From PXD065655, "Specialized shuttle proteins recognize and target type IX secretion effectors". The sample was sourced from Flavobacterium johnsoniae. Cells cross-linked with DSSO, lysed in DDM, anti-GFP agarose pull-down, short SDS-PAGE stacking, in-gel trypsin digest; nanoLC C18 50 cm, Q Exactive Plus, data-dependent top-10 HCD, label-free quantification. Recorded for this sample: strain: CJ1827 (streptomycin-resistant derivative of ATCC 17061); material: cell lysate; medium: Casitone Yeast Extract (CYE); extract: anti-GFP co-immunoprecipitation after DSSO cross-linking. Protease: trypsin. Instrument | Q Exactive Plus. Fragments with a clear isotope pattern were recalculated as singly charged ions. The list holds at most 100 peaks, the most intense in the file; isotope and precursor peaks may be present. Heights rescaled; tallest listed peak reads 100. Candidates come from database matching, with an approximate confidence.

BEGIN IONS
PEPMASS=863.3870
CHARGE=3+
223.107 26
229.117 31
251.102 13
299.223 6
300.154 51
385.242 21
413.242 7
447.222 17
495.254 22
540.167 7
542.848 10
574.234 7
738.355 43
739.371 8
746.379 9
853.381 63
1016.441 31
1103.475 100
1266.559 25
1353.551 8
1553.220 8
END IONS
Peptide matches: {"LDAIFEGLDSSSSYSYDGWNSFK": 0.99}
Mods: none
Calculated mass: 2587.1391 Da
Precursor mass error: +0.0 ppm
Backbone bonds with an ion: 8 of 22
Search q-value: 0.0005
Protein: Uncharacterized protein (SAMN05444388_101456, A0A1M5GKI6)
Protein positions: 636-658
Taxon: Flavobacterium johnsoniae
Measured neutral mass: 2587.139 Da
Order not fixed by the main ion series: L1-D2, F5-Y14, G18-W19, N20-K23
Fragment annotation:
internal SY-CO	223.107
b2	229.117
internal SY	251.102
b3	300.154
a4	385.242
b4	413.242
internal DAIF	447.222
y4	495.254
y6	738.355
y7	853.381
y8	1016.441
y9	1103.475